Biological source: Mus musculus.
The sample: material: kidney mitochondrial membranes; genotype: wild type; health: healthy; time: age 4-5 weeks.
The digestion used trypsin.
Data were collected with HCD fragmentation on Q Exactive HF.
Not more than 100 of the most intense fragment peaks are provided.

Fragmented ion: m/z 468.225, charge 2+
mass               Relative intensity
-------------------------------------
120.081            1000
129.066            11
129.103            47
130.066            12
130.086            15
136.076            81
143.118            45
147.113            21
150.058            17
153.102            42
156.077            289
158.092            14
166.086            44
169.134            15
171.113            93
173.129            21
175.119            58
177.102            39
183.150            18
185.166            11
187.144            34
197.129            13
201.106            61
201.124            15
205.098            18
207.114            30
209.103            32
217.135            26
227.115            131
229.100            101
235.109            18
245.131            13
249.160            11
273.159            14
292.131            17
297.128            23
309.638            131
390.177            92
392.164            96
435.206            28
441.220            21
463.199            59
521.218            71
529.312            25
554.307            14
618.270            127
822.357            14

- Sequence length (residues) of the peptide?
  The peptide is 8 residues long.

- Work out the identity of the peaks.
  120.081: F immonium
136.076: Y immonium
143.118: a(2)
153.102: b(2)-H2O
156.077: y(1)
171.113: b(2)
177.102: internal GF-CO
201.106: internal PM-CO
205.098: internal GF
207.114: internal YA-CO
209.103: y(2)-H2O
217.135: internal FP-CO
227.115: y(2)
229.100: internal PM
235.109: internal YA
245.131: internal FP
309.638: y(5)++
390.177: y(3)
392.164: internal PMY
463.199: internal PMYA
521.218: y(4)
618.270: y(5)
822.357: y(7)

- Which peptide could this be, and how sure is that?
  1) LGFPMYAH 99%

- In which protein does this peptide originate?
  Glycine N-acyltransferase-like protein Keg1 (Keg1, Q9DCY0), residues 256 to 263.

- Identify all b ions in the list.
  b2.

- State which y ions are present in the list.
  y1, y2, y3, y4, y5 and y7.

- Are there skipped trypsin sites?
  The peptide contains none.